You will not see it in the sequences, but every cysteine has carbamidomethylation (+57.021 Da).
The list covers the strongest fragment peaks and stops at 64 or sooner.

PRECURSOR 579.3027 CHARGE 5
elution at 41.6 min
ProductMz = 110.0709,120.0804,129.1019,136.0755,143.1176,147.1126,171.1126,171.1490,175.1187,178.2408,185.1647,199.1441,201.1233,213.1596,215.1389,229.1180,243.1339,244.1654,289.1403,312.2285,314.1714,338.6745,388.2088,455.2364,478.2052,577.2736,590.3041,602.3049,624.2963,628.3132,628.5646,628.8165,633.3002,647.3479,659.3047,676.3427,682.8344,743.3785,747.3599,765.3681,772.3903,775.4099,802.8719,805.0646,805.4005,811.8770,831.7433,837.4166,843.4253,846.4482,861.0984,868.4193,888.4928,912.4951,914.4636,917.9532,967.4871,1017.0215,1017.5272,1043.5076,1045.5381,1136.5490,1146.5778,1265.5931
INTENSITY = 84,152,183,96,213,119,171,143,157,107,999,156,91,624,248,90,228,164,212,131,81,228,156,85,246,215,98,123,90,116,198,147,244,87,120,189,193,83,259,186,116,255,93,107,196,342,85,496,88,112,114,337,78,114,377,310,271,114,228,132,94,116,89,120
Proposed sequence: IVVAPADGHVVVIEEVEENKYFHE[+14.0157]R
How sure: high, 85%
Mods: methylation on E24
Share of listed intensity explained: 68%
Bond coverage: 17 of 24
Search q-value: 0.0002
Observed mass: 2891.477 Da
Explained peaks:
immonium H: 110.0709
immonium F: 120.0804
immonium Y: 136.0755
internal VA-CO: 143.1176
internal VA: 171.1126
internal VV-CO: 171.1490
y1: 175.1187
a2: 185.1647
internal VV: 199.1441
internal EV-CO: 201.1233
b2: 213.1596
internal IE-CO: 215.1389
internal EV: 229.1180
internal IE: 243.1339
b3: 312.2285
y3: 455.2364
internal PADGH: 478.2052
internal PADGHV: 577.2736
y4: 602.3049
y9-H2O++: 624.2963
y9++: 633.3002
y10++: 682.8344
y11++: 747.3599
y5: 765.3681
y12-H2O++: 802.8719
y20+++: 805.0646
y20+++ 13C: 805.4005
y12++: 811.8770
y21+++: 837.4166
y22+++: 861.0984
y13++: 868.4193
y14++: 917.9532
y15++: 967.4871
y16++: 1017.0215
y16++ 13C: 1017.5272
y8: 1136.5490
y9: 1265.5931

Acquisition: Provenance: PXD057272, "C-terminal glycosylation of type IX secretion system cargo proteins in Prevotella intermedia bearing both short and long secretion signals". Derived from Prevotella intermedia ATCC 25611 = DSM 20706. Experimental condition: strain: ATCC 25611; medium: brain-heart infusion and tryptic soy broth with hemin, vitamin K and cysteine; time: 24 h growth. Cleaved with trypsin. The experiment used Orbitrap Fusion Lumos as its mass spectrometer.